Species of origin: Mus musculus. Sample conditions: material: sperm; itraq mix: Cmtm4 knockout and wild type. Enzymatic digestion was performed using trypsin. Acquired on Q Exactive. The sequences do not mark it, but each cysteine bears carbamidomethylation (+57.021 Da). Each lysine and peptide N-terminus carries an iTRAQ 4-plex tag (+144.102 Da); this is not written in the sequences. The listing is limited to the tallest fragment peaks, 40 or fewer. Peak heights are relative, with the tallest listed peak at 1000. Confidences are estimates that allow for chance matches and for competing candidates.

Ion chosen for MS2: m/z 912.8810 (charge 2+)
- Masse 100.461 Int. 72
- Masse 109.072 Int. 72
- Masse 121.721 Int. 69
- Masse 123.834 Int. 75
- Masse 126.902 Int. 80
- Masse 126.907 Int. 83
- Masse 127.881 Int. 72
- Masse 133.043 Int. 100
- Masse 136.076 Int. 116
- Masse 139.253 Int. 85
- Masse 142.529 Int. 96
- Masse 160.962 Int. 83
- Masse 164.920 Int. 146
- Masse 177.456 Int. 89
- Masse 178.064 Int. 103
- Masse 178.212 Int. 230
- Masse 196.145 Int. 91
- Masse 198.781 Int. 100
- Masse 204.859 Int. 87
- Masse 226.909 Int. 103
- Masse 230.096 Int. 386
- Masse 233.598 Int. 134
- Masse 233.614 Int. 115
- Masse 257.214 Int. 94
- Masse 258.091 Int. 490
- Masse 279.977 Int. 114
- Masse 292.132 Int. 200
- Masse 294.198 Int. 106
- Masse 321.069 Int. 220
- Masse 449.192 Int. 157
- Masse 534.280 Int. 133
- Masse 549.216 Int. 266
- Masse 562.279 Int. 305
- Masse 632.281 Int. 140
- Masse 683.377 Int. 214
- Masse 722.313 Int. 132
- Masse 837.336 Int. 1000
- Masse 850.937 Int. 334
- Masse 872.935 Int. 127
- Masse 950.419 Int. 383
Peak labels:
  292.132 y2
  549.216 y4
  449.192 b3
  562.279 b4
  722.313 b5
  837.336 b6
  950.419 b7
  534.280 a4
  133.043 Imm-C(cam)
  136.076 Imm-Y
Potential peptides:
1. SCGLCDLYYPCCL (confidence 99%)
Calculated monoisotopic mass: 1823.7473 Da
Precursor error: +0.1 ppm
Matched intensity: 40%
Cleavages seen: 7 of 12
From protein: Outer dense fiber protein 1 (Odf1, Q61999)
Taxon: Mus musculus
Measured neutral mass: 1823.747 Da
Peptide ends: one end was not made by the enzyme
Stretches of unproven order: S1-G3, P10-C11, C12-L13